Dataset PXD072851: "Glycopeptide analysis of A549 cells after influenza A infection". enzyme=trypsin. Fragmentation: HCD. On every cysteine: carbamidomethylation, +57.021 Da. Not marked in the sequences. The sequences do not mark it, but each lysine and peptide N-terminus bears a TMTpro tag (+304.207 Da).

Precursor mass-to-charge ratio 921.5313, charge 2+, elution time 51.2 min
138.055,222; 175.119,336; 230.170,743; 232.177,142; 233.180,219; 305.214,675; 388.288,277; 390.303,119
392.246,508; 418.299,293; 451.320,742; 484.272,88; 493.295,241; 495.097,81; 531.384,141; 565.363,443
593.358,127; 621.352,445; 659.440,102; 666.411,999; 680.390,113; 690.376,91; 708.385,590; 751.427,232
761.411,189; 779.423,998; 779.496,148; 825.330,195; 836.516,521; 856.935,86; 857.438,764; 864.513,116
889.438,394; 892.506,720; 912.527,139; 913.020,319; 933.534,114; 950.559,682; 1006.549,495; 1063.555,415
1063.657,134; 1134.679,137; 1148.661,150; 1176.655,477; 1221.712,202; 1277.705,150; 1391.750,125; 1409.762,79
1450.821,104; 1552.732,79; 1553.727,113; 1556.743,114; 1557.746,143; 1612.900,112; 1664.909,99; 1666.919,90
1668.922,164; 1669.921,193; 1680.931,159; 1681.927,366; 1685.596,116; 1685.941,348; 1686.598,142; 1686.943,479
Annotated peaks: 451.320 [y(1)], 565.363 [y(2)], 666.411 [y(3)], 779.496 [y(4)], 836.516 [y(5)], 950.559 [y(6)], 1134.679 [y(8)], 1221.712 [y(9)], 1450.821 [y(11)], 392.246 [b(1)], 493.295 [b(2)], 621.352 [b(3)], 708.385 [b(4)], 779.423 [b(5)], 892.506 [b(6)], 1006.549 [b(7)], 1176.655 [b(9)], 1277.705 [b(10)], 1391.750 [b(11)], 933.534 [y(6)-NH3], 690.376 [b(4)-H2O], 761.411 [b(5)-H2O], 593.358 [a(3)], 680.390 [a(4)], 751.427 [a(5)], 864.513 [a(6)], 1148.661 [a(9)], 912.527 [precursor-H2O^2+], 913.020 [precursor-NH3^2+], 305.214 [tag ion]
ID: STQSAINGITNK
Assignment confidence: 0.99
Modifications: only the fixed ones | Molecular formula: C66[13C]14H138N18[15N]4O26 | Monoisotopic mass: 1841.0504 Da | Precursor mass error: -1.3 ppm | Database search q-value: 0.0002 | Protein match: Hemagglutinin (HA, A0A5P9NG45) | Protein positions: 384-395 | Species: Influenza A | Precursor neutral mass: 1841.048 Da | Residues whose order the peaks leave open: none